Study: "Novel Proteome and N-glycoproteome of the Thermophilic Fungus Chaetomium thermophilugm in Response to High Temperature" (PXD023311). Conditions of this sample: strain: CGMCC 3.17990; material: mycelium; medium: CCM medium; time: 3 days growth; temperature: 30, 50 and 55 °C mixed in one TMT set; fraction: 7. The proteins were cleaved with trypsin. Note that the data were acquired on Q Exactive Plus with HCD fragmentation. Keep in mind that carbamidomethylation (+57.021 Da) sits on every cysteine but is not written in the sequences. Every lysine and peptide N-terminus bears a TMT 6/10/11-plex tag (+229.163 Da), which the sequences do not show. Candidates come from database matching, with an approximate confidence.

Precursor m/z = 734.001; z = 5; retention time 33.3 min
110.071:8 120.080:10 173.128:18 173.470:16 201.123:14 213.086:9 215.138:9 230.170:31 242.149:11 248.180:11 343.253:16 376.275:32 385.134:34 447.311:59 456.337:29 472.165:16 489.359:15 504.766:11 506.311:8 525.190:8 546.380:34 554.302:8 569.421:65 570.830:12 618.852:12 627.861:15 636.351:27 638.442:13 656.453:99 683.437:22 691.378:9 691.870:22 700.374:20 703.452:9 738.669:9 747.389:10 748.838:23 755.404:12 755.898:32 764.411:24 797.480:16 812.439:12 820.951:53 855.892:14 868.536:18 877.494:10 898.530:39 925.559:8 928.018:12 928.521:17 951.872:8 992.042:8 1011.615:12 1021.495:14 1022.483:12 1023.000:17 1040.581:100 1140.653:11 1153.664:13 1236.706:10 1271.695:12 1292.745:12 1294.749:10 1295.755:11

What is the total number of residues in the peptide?
A total of 30 residues.

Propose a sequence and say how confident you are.
ILISPDGDITVTNDGATILQQMEITNHVAK
Match probability: 99%

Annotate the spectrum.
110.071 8 imm. H
120.080 10 unknown
173.128 18 int. IS-CO
173.470 16 unknown
201.123 14 int. IS
213.086 9 int. PD
215.138 9 int. IT
230.170 31 cleaved tag
242.149 11 int. LQ
248.180 11 unknown
343.253 16 b1
376.275 32 y1
385.134 34 int. PDGD
447.311 59 y2
456.337 29 b2
472.165 16 unknown
489.359 15 unknown
504.766 11 unknown
506.311 8 y7(2+)
525.190 8 unknown
546.380 34 y3
554.302 8 unknown
569.421 65 b3
570.830 12 y8(2+)
618.852 12 unknown
627.861 15 unknown
636.351 27 y9(2+)
638.442 13 b4-H2O
656.453 99 b4
683.437 22 y4
691.378 9 y10-H2O(2+)
691.870 22 y10-NH3(2+)
700.374 20 y10(2+)
703.452 9 unknown
738.669 9 unknown
747.389 10 unknown
748.838 23 unknown
755.404 12 y11-H2O(2+)
755.898 32 y11-NH3(2+)
764.411 24 y11(2+)
797.480 16 y5
812.439 12 y12-NH3(2+)
820.951 53 y12(2+)
855.892 14 unknown
868.536 18 b6
877.494 10 y13(2+)
898.530 39 y6
925.559 8 b7
928.018 12 y14(2+)
928.521 17 y14(2+) iso1
951.872 8 unknown
992.042 8 y16(2+)
1011.615 12 y7
1021.495 14 unknown
1022.483 12 unknown
1023.000 17 unknown
1040.581 100 b8
1140.653 11 y8
1153.664 13 b9
1236.706 10 b10-H2O
1271.695 12 y9
1292.745 12 unknown
1294.749 10 unknown
1295.755 11 unknown

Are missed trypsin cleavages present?
It has none.

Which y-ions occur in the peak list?
y1, y2, y3, y4, y5, y6, y7, y8, y9, y10, y11, y12, y13, y14 and y16.